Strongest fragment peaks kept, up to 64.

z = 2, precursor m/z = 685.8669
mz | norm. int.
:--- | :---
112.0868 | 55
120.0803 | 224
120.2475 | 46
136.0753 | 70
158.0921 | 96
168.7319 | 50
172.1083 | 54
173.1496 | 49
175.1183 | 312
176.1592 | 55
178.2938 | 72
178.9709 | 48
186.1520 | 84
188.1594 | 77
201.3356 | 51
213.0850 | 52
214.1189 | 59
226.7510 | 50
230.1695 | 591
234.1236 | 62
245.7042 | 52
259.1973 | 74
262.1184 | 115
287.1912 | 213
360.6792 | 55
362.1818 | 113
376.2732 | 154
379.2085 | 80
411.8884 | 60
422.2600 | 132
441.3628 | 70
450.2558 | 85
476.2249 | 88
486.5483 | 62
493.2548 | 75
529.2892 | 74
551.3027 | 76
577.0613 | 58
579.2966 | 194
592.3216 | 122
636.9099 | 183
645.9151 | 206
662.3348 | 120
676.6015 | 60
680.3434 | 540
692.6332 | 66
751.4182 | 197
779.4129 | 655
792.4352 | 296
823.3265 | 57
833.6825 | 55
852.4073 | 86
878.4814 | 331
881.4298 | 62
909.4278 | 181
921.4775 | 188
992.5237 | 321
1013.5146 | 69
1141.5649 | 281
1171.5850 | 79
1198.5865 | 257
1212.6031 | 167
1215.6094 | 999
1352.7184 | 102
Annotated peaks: 779.4129 [b5] | 230.1695 [tag ion] | 680.3434 [b4] | 878.4814 [b6] | 992.5237 [b7] | 175.1183 [y1] | 792.4352 [y7] | 120.0803 [immonium F] | 287.1912 [b1] | 751.4182 [a5] | 579.2966 [b3] | 921.4775 [y8] | 422.2600 [a2] | 592.3216 [y5] | 662.3348 [b4-H2O] | 262.1184 [internal NF] | 362.1818 [y3-NH3] | 158.0921 [y1-NH3] | 476.2249 [y4-NH3] | 450.2558 [b2] | 379.2085 [y3] | 551.3027 [a3] | 493.2548 [y4] | 259.1973 [a1] | 136.0753 [immonium Y] | 234.1236 [internal NF-CO] | 214.1189 [internal VN] | 112.0868 [immonium R-NH3]
Best candidate: [TMT6plex]-GYETVVNFGR
ID confidence: secure, 99%
Other contenders: nothing close
Formula: C59[13C]4H96N15[15N]O18
Calculated monoisotopic mass: 1369.7193 Da
Precursor mass error: -0.0 ppm
Taxon: Canis lupus
Order not shown by the fragments: F8-G9

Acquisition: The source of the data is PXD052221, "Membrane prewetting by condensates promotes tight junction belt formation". The origin of the sample is Canis lupus familiaris. Sample conditions: strain: MDCK-II. Proteins were cut into peptides with trypsin. Analysis was carried out on Orbitrap Fusion Lumos.